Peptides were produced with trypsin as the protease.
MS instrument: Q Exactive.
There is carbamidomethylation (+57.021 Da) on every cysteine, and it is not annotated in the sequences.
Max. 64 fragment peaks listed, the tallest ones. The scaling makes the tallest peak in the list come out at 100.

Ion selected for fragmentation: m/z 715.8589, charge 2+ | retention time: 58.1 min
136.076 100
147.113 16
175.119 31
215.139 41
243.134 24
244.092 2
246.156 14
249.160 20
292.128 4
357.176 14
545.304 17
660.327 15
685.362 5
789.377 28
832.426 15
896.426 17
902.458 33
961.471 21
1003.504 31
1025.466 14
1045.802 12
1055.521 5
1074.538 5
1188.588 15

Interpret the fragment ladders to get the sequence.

Since the precursor at m/z 715.8589 has charge 2+, its neutral mass is 1429.703 Da.

y fragments, read from the C-terminus, starting with one water and one proton (19.018):
y1 175.119: +156.101 = R
y2 246.156: +71.037 = A
y? 545.304: +299.148 = a gap that may be L/I + W (this step gives no order)
y? 660.327: +115.023 = D
y? 789.377: +129.050 = E
y? 902.458: +113.081 = L/I
y? 1003.504: +101.046 = T
y? 1074.538: +71.034 = A
y? 1188.588: +114.050 = N
Mass difference, last y ion to MH+: 242.12 = a gap that may be E + L/I, or K + N (this step gives no order)

The b series goes from the N-terminus, and its starting value is a proton (1.007):
b2 243.134: +242.127 = a gap that may be E + L/I, or K + N (this step gives no order)
b3 357.176: +114.042 = N

Reading, N- to C-terminus: <242.127>NATLED<299.148>AR (unresolved stretches are given as masses). L = Leu or Ile.

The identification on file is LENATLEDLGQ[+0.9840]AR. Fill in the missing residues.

- LE: calculated 242.127, observed 242.127
- LGQ[+0.9840]: calculated 299.148, observed 299.148
Total: 1429.705 Da calculated, 1429.703 Da from the precursor.

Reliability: strong
Fragment matches: 175.119 = y1; 215.139 = a2; 243.134 = b2; 244.092 = int. EN; 246.156 = y2; 357.176 = b3; 545.304 = y5; 660.327 = y6; 789.377 = y7; 902.458 = y8; 1003.504 = y9; 1074.538 = y10; 1188.588 = y11